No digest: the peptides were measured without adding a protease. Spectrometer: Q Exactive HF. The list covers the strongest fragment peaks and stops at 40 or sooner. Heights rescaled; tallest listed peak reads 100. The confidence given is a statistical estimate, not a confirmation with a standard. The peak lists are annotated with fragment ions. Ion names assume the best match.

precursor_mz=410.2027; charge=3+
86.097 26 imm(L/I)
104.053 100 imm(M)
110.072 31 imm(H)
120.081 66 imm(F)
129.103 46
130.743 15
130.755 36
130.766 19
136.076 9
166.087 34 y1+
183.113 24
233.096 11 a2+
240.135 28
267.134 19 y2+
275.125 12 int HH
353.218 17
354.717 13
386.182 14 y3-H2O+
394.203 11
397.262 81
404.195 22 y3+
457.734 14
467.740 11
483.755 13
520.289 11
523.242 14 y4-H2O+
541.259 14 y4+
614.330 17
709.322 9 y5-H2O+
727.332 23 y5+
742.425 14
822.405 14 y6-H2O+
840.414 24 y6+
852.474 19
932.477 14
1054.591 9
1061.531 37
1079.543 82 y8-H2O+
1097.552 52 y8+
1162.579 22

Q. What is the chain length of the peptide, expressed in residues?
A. Number of residues: 9.

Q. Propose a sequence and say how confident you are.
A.
1) MEKIWHHTF [99%]

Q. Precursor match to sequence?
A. The theoretical m/z is 410.2026, which gives an error of +0.3 ppm.

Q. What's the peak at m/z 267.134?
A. m/z 267.134 = y2+; the last 2 residues (TF), charge 1+.